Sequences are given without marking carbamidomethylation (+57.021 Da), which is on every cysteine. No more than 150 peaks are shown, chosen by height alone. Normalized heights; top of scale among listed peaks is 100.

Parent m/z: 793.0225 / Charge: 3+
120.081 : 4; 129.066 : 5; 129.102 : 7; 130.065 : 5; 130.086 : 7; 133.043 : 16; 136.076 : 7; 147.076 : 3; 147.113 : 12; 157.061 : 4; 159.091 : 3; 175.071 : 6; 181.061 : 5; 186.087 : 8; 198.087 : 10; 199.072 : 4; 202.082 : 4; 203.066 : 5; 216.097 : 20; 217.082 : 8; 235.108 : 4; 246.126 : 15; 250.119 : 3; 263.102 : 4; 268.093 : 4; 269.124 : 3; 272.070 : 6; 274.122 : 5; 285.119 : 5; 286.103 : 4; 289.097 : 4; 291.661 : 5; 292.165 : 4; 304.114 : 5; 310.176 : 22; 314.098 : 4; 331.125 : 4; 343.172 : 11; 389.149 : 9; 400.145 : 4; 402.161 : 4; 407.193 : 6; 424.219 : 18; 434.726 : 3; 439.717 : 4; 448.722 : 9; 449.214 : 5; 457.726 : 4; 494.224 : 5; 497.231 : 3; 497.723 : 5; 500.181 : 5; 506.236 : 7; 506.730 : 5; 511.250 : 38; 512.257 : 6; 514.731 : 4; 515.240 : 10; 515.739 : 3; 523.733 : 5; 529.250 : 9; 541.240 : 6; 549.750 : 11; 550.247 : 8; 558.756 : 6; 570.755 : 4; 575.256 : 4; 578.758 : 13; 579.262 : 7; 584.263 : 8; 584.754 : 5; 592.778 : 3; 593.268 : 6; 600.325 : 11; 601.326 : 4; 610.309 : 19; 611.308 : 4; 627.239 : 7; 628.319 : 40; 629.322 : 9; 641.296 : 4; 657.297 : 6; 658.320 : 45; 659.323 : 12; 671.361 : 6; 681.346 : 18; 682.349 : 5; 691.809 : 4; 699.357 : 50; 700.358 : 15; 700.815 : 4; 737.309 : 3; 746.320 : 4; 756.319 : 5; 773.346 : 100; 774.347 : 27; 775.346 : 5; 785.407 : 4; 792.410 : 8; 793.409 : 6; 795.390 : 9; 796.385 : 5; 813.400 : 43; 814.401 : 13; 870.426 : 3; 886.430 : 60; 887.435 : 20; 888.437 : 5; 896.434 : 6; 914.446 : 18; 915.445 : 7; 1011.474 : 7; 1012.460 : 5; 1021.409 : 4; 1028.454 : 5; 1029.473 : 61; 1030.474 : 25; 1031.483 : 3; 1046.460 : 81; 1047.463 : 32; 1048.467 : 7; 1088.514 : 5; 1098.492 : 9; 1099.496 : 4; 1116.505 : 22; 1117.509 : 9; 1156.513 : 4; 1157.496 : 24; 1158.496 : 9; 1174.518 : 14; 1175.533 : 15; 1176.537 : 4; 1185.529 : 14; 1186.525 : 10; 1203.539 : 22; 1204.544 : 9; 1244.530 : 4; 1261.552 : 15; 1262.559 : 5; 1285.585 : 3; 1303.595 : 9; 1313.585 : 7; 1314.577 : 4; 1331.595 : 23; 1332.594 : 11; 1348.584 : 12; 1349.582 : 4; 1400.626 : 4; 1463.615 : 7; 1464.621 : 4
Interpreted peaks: 120.081 immonium F, 129.102 y1-H2O, 130.086 y1-NH3, 133.043 immonium C(cam), 136.076 immonium Y, 147.076 y2-NH3++, 147.113 y1, 157.061 internal SS-H2O, 159.091 immonium W, 175.071 internal SS, 186.087 internal AN, 198.087 internal NT-H2O, 199.072 internal TD-H2O, 202.082 internal SN, 203.066 internal DS, 216.097 internal NT, 217.082 internal TD, 235.108 internal FS, 246.126 internal CI-CO, 263.102 internal DF, 274.122 internal CI, 286.103 internal TDS-H2O, 289.097 internal QC, 292.165 y2-H2O, 304.114 internal TDS, 310.176 y2, 331.125 internal NTD, 343.172 b3, 389.149 internal CID, 402.161 internal ANTD, 407.193 y3-NH3, 424.219 y3, 448.722 b8-H2O++, 449.214 b8-NH3++, 457.726 b8++, 494.224 y4-NH3, 506.236 b9-H2O++, 506.730 b9-NH3++, 511.250 y4, 512.257 y4 iso1, 514.731 y8-H2O++, 515.240 b9++, 515.739 b9++ iso1, 523.733 y8++, 529.250 b4, 549.750 b10-H2O++, 550.247 b10-H2O++ iso1, 558.756 b10++, 578.758 y9-H2O++, 579.262 y9-H2O++ iso1, 593.268 b11-H2O++, 600.325 a5, 601.326 a5 iso1, 610.309 b5-H2O, 611.308 b5-H2O iso1, 628.319 b5, 629.322 b5 iso1, 641.296 y5-NH3, 657.297 b12-H2O++, 658.320 y5, 659.323 y5 iso1, 671.361 a6, 681.346 b6-H2O, 682.349 b6-H2O iso1, 699.357 b6, 700.358 b6 iso1, 737.309 b13-H2O++, 746.320 b13++, 756.319 y6-NH3, 773.346 y6, 774.347 y6 iso1, 775.346 y6 iso2, 785.407 a7, 795.390 b7-H2O, 813.400 b7, 814.401 b7 iso1, 886.430 y7, 887.435 y7 iso1, 888.437 y7 iso2, 896.434 b8-H2O, 914.446 b8, 915.445 b8 iso1, 1028.454 y8-H2O, 1029.473 b9, 1030.474 b9 iso1, 1031.483 b9 iso2, 1046.460 y8, 1047.463 y8 iso1, 1048.467 y8 iso2, 1088.514 a10, 1098.492 b10-H2O, 1099.496 b10-H2O iso1, 1116.505 b10, 1117.509 b10 iso1, 1156.513 y9-H2O, 1157.496 y9-NH3, 1158.496 y9-NH3 iso1, 1174.518 y9, 1185.529 b11-H2O, 1186.525 b11-H2O iso1, 1203.539 b11, 1204.544 b11 iso1, 1244.530 y10-NH3, 1261.552 y10, 1262.559 y10 iso1, 1303.595 a12, 1313.585 b12-H2O, 1314.577 b12-H2O iso1, 1331.595 b12, 1332.594 b12 iso1, 1348.584 y11, 1349.582 y11 iso1, 1463.615 y12, 1464.621 y12 iso1
What it could be: {"EGRWVANTDSSQCIDFSNYK": "near certain, 99%"}
Modifications: only the fixed ones
Chemical formula: C101H149N29O36S
Matched intensity: 89%
Precursor neutral mass: 2376.046 Da

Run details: Proteins were cut into peptides with trypsin. Data were collected with HCD fragmentation on Orbitrap Exploris 480.